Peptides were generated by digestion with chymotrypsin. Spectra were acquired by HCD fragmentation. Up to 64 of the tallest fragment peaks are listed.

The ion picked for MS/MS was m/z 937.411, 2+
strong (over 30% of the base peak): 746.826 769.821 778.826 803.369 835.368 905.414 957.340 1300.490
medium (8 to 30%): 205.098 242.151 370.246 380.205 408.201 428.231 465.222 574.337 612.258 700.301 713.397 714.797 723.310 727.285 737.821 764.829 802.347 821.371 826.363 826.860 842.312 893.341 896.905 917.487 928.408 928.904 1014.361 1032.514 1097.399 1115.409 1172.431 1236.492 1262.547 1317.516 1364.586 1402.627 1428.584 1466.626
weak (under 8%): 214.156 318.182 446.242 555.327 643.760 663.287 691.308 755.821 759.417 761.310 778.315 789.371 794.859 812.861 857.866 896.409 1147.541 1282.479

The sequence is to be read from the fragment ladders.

With a charge of 2+, the precursor at m/z 937.411 amounts to 1872.807 Da as a neutral molecule.

Reading from the C-terminal end, the y series starts at water plus a proton (19.018):
y1 205.098: +186.080 = W
y2 318.182: +113.084 = L/I
y3 446.242: +128.060 = Q
y4 574.337: +128.095 = K
y6 759.417: +185.080 = possibly A + N, or G + Q
y8 917.487: +158.070 = possibly A + S, or G + T
y9 1032.514: +115.027 = D
y10 1147.541: +115.027 = D
y ion 1466.626: +319.085 = a gap, left open
The last y ion falls 407.19 short of MH+, which corresponds to a gap, left open

b ions in order from the N-terminus, measured from a proton (1.007):
b ion 408.201: +407.194 = a gap, left open
b ion 465.222: +57.021 = G
b ion 612.258: +147.036 = M(+15.99)
b ion 727.285: +115.027 = D
b ion 842.312: +115.027 = D
b ion 957.340: +115.028 = D
b ion 1014.361: +57.021 = G
b ion 1115.409: +101.048 = T
b ion 1172.431: +57.022 = G
b ion 1300.490: +128.059 = Q
b ion 1428.584: +128.094 = K
Beyond the last b ion, up to the whole peptide (MH+, less water): 427.22 = a gap, left open

The steps fix {407.194}GM(ox)DDDGTGQKQLW, where a mass stands for residues that they leave open. Each L may be isoleucine.

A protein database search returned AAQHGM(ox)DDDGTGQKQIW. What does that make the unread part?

- AAQH: calculated 407.192, observed 407.194
The peptide's calculated mass is 1872.806 Da.

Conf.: 99%
Annotation:
| m/z | ion |
|---|---|
| 778.826 | b15 2+ |
| 835.368 | b16 2+ |
| 905.414 | prec-CH4SO 2+ |
| 1300.490 | b13 |
| 769.821 | b15-H2O 2+ |
| 957.340 | b9 |
| 928.904 | prec-NH3 2+ |
| 1428.584 | b14 |
| 408.201 | b4 |
| 826.860 | b16-NH3 2+ |
| 1236.492 | b13-CH4SO |
| 574.337 | y4 |
| 917.487 | y8 |
| 380.205 | a4 |
| 802.347 | y14 2+ |
| 1115.409 | b11 |
| 1466.626 | y13 |
| 842.312 | b8 |
| 1364.586 | b14-CH4SO |
| 826.363 | b16-H2O 2+ |
| 928.408 | prec-H2O 2+ |
| 727.285 | b7 |
| 205.098 | y1 |
| 893.341 | b9-CH4SO |
| 242.151 | internal QI |
| 370.246 | internal KQI |
| 714.797 | b14 2+ |
| 1172.431 | b12 |
| 428.231 | y3-H2O |
| 465.222 | b5 |
| 1097.399 | b11-H2O |
| 1014.361 | b10 |
| 1032.514 | y9 |
| 1402.627 | y13-CH4SO |
| 612.258 | b6 |
| 318.182 | y2 |
| 1147.541 | y10 |
| 759.417 | y6 |
| 1282.479 | b13-H2O |
| 446.242 | y3 |
| 663.287 | b7-CH4SO |
| 857.866 | y15-NH3 2+ |
| 778.315 | b8-CH4SO |
| 214.156 | internal QI-CO |